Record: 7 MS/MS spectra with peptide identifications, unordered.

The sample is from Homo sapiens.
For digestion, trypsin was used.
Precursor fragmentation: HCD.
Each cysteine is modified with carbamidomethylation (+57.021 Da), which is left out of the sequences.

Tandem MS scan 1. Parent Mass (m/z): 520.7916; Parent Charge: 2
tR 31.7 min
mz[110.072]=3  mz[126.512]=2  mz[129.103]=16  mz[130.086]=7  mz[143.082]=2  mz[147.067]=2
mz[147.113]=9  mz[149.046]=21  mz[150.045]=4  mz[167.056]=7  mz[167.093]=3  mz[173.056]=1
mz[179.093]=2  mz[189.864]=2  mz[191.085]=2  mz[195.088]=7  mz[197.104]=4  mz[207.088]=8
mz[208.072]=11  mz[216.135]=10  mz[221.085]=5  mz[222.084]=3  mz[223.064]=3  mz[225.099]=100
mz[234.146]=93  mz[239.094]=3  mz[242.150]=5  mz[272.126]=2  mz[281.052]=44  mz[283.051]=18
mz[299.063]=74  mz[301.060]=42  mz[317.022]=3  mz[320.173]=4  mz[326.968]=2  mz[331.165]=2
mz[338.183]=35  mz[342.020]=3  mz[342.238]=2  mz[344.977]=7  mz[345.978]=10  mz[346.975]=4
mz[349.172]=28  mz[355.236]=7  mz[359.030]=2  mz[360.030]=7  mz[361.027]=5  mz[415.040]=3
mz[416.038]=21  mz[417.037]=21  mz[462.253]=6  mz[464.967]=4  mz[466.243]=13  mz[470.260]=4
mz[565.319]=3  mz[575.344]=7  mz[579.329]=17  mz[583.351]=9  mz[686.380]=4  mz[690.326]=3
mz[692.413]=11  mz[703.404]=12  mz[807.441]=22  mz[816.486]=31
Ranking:
1) SHLQLLN(deam)SK (confident)
Molecular formula: C45H77N13O15
Monoisotopic mass: 1039.5662 Da
Error: +2.3 ppm
Precursor neutral mass: 1039.569 Da
Assigned peaks: 110.07 = imm(H) | 129.10 = y1-H2O | 130.09 = y1-NH3 | 147.11 = y1 | 197.10 = a2 | 207.09 = b2-H2O | 216.14 = y2-H2O | 225.10 = b2 | 234.15 = y2 | 242.15 = internal LQ | 320.17 = b3-H2O | 331.17 = y3-H2O | 338.18 = b3 | 349.17 = y3 | 355.24 = internal LQL | 462.25 = y4 | 466.24 = b4 | 470.26 = internal QLLN(deam) | 575.34 = y5 | 579.33 = b5 | 686.38 = y6-NH3 | 692.41 = b6 | 703.40 = y6 | 807.44 = b7 | 816.49 = y7

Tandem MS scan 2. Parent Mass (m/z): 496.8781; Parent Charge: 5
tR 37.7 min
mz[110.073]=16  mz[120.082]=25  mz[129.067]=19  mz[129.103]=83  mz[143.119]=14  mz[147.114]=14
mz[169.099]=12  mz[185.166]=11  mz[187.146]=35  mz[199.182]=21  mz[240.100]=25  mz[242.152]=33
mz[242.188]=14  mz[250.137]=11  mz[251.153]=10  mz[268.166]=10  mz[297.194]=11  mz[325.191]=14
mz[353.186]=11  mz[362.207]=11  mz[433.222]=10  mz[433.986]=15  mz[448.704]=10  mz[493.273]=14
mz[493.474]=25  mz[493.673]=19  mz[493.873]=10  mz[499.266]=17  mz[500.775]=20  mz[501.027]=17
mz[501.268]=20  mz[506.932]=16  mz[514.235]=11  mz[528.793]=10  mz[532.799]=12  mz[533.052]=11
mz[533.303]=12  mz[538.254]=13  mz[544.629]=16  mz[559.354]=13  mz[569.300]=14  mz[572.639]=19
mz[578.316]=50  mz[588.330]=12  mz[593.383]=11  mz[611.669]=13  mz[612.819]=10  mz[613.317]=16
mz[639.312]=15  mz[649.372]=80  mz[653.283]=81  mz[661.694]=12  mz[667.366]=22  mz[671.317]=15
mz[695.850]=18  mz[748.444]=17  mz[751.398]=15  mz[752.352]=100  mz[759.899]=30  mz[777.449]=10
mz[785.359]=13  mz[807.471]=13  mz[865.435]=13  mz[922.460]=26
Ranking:
1) (pyro)-QQIKPAVTIKLHLNQNGDHNTK (confident)
Molecular formula: C108H178N34O33
Monoisotopic mass: 2479.3296 Da
Error: +9.9 ppm
Precursor neutral mass: 2479.354 Da
Assigned peaks: 110.07 = imm(H) | 129.10 = y1-H2O | 147.11 = y1 | 240.10 = b2 | 250.14 = y4 2+ | 268.17 = internal PAV | 297.19 = internal KPA | 325.19 = b6 2+ | 353.19 = b3 | 362.21 = y3 | 448.70 = y8-NH3 2+ | 493.27 = parent-H2O 5+ | 493.47 = parent-NH3 5+ | 493.67 = parent-NH3 5+ 13C | 493.87 = parent-NH3 5+ 13C2 | 499.27 = y4 | 506.93 = y13 3+ | 514.24 = y9 2+ | 544.63 = y14 3+ | 578.32 = y15 3+ | 593.38 = b11-H2O 2+ | 639.31 = y11 2+ | 649.37 = b6 | 667.37 = y18 3+ | 671.32 = y6 | 695.85 = y12 2+ | 748.44 = b7 | 759.90 = y13 2+ | 785.36 = y7

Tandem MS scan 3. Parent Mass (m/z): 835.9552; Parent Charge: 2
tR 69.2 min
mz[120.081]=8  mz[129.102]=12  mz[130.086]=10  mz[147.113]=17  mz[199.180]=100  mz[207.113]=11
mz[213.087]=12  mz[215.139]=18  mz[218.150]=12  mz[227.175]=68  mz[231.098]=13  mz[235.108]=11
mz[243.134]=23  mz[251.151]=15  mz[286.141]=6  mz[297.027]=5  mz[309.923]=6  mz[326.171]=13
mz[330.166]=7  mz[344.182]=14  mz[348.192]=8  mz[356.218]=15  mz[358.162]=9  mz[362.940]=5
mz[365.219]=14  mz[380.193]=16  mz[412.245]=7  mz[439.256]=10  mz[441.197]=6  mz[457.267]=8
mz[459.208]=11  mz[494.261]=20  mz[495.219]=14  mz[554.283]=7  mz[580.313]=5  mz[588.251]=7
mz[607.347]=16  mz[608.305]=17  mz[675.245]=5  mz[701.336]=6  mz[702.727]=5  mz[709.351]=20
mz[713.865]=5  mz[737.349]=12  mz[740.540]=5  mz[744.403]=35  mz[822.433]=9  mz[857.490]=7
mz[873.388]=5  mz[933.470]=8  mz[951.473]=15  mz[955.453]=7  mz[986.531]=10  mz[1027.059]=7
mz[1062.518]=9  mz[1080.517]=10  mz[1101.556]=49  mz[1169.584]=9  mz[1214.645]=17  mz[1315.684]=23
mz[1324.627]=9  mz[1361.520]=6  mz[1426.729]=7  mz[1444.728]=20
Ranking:
1) LLETIDQ(deam)LHLEFAK (confident)
Molecular formula: C77H123N17O24
Monoisotopic mass: 1669.8927 Da
Error: +1.9 ppm
Precursor neutral mass: 1669.896 Da
Assigned peaks: 120.08 = imm(F) | 129.10 = y1-H2O | 130.09 = y1-NH3 | 147.11 = y1 | 199.18 = a2 | 213.09 = internal ET-H2O | 215.14 = internal TI | 218.15 = y2 | 227.18 = b2 | 231.10 = internal ET | 243.13 = internal LE | 251.15 = internal LH | 326.17 = internal LET-H2O | 330.17 = internal TID | 344.18 = internal LET | 348.19 = y3-NH3 | 356.22 = b3 | 358.16 = internal IDQ(deam) | 365.22 = y3 | 380.19 = internal Q(deam)LH | 439.26 = b4-H2O | 457.27 = b4 | 459.21 = internal ETID | 494.26 = y4 | 495.22 = internal DQ(deam)LH | 607.35 = y5 | 713.87 = y12-H2O 2+ | 744.40 = y6 | 857.49 = y7 | 986.53 = y8 | 1101.56 = y9 | 1214.65 = y10 | 1315.68 = y11 | 1426.73 = y12-H2O | 1444.73 = y12

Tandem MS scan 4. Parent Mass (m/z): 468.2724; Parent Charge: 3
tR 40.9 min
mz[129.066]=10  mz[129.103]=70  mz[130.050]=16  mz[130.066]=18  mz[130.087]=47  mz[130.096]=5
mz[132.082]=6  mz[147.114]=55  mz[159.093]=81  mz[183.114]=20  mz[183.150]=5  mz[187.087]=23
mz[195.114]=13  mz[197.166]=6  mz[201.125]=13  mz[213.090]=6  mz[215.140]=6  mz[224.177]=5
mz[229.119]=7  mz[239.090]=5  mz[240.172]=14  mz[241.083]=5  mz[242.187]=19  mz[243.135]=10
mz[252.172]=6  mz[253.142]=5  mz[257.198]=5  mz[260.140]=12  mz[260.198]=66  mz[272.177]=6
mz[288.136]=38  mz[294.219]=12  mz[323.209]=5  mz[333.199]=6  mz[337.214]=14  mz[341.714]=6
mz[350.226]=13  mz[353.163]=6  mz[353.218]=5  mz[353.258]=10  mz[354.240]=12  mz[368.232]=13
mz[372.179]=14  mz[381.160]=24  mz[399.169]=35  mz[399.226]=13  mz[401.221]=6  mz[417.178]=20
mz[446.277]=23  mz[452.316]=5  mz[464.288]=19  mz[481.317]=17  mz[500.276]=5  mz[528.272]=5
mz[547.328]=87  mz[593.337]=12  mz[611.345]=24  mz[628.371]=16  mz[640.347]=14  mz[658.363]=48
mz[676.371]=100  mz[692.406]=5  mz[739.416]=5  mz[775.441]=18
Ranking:
1) KKIEEVETWLK (confident)
Molecular formula: C65H107N15O19
Monoisotopic mass: 1401.7868 Da
Error: +6.1 ppm
Precursor neutral mass: 1401.795 Da
Assigned peaks: 129.10 = b2 2+ | 130.09 = y1-NH3 | 147.11 = y1 | 159.09 = imm(W) | 201.13 = internal EV-CO | 215.14 = internal IE-CO | 229.12 = internal EV | 240.17 = b2-NH3 | 242.19 = y2-H2O | 243.14 = internal IE | 257.20 = b2 | 260.14 = internal TW-CO | 260.20 = y2 | 288.14 = internal TW | 353.26 = b3-NH3 | 372.18 = internal IEE | 399.17 = internal ETW-H2O | 401.22 = internal TWL | 417.18 = internal ETW | 446.28 = y3 | 481.32 = b4-H2O | 500.28 = internal KIEE | 547.33 = y4 | 611.35 = b5-NH3 | 628.37 = b5 | 658.36 = y5-H2O | 676.37 = y5 | 775.44 = y6

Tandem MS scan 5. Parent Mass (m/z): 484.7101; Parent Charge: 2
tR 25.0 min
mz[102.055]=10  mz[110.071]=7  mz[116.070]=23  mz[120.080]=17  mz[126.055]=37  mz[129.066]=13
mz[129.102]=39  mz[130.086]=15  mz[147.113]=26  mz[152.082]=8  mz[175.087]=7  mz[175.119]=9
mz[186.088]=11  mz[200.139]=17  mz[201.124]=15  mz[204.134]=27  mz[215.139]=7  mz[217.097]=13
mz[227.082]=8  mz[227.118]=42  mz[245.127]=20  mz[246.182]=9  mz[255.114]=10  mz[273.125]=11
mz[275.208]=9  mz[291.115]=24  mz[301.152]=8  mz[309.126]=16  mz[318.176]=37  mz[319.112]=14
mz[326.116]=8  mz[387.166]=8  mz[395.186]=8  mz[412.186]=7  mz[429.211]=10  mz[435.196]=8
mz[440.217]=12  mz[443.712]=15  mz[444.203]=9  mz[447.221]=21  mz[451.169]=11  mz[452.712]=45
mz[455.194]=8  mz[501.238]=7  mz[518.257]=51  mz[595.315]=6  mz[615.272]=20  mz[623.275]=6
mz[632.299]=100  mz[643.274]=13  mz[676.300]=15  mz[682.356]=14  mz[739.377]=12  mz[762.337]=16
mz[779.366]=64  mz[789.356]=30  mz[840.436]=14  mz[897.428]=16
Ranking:
1) (ac)-M(ox)FNAENGK (confident)
Molecular formula: C40H61N11O15S
Monoisotopic mass: 967.4069 Da
Error: -1.3 ppm
Precursor neutral mass: 967.406 Da
Assigned peaks: 102.06 = imm(E) | 120.08 = imm(F) | 129.10 = y1-H2O | 130.09 = y1-NH3 | 147.11 = y1 | 186.09 = internal NA | 204.13 = y2 | 273.13 = b2-CH4SO | 301.15 = y3-NH3 | 309.13 = a2 | 318.18 = y3 | 319.11 = b2-H2O | 387.17 = b3-CH4SO | 429.21 = y4-H2O | 447.22 = y4 | 451.17 = b3 | 452.71 = parent-CH4SO 2+ | 518.26 = y5 | 615.27 = y6-NH3 | 632.30 = y6 | 762.34 = y7-NH3 | 779.37 = y7

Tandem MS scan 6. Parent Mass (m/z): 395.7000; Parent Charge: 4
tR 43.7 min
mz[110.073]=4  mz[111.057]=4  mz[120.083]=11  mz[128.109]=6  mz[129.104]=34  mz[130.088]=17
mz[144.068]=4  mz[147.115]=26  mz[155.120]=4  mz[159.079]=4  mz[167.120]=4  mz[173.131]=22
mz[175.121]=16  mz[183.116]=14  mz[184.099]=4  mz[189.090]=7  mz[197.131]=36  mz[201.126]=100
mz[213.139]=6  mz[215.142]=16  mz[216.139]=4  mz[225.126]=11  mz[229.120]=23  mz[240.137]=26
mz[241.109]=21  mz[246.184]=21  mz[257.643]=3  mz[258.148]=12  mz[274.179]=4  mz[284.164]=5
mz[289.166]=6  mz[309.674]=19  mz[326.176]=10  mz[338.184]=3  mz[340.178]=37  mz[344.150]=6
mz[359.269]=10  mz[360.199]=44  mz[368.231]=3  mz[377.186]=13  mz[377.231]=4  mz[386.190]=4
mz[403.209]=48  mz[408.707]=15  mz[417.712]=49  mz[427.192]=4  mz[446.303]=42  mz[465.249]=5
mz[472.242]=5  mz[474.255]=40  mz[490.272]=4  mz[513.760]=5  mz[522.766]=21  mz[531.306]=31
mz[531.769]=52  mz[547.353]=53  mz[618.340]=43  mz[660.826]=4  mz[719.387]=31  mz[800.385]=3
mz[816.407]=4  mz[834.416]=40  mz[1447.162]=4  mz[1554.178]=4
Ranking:
1) VTGM(ox)IDLDTSKNNR (confident)
Molecular formula: C63H110N20O25S
Monoisotopic mass: 1578.7672 Da
Error: +2.4 ppm
Precursor neutral mass: 1578.771 Da
Assigned peaks: 159.08 = internal TG | 173.13 = a2 | 175.12 = y1 | 183.12 = b2-H2O | 189.09 = internal TS | 201.13 = b2 | 229.12 = internal ID | 240.14 = b3-H2O | 257.64 = y4-NH3 2+ | 258.15 = b3 | 289.17 = y2 | 309.67 = y5 2+ | 344.15 = internal DLD | 360.20 = y6 2+ | 403.21 = y3 | 408.71 = y7-H2O 2+ | 417.71 = y7 2+ | 465.25 = y8-H2O 2+ | 474.26 = y8 2+ | 522.77 = y9-H2O 2+ | 531.31 = y4 | 531.77 = y9 2+ | 618.34 = y5 | 719.39 = y6 | 816.41 = y7-H2O | 834.42 = y7

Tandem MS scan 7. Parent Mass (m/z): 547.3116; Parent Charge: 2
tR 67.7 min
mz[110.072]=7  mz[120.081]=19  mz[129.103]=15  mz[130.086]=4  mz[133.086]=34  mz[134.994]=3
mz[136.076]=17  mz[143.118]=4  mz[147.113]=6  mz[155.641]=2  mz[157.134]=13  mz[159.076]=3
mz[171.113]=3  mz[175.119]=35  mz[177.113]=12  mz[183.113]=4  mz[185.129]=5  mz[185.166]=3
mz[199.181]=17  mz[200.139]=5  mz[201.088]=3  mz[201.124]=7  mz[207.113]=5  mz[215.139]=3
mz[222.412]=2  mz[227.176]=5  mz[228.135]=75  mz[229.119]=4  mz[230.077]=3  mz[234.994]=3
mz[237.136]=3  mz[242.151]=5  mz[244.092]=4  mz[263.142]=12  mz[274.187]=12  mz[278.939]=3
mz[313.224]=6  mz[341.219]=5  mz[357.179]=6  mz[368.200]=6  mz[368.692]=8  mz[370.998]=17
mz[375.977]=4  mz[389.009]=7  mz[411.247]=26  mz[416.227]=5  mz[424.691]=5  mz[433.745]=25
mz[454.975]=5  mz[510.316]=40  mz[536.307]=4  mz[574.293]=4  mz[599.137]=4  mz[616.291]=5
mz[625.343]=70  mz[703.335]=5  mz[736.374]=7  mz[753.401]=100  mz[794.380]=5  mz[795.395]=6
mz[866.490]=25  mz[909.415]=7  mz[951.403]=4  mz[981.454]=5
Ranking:
1) GGLLQDVHVR (confident)
Molecular formula: C47H80N16O14
Monoisotopic mass: 1092.6040 Da
Error: +4.3 ppm
Precursor neutral mass: 1092.609 Da
Assigned peaks: 110.07 = imm(H) | 143.12 = internal GL-CO | 171.11 = internal GL | 175.12 = y1 | 199.18 = internal LL-CO | 200.14 = a3 | 227.18 = internal LL | 228.14 = b3 | 237.14 = internal VH | 242.15 = internal LQ | 244.09 = internal QD | 274.19 = y2 | 313.22 = a4 | 341.22 = b4 | 357.18 = internal LQD | 368.20 = y6-H2O 2+ | 368.69 = y6-NH3 2+ | 411.25 = y3 | 433.75 = y7 2+ | 510.32 = y4 | 625.34 = y5 | 736.37 = y6-NH3 | 753.40 = y6 | 866.49 = y7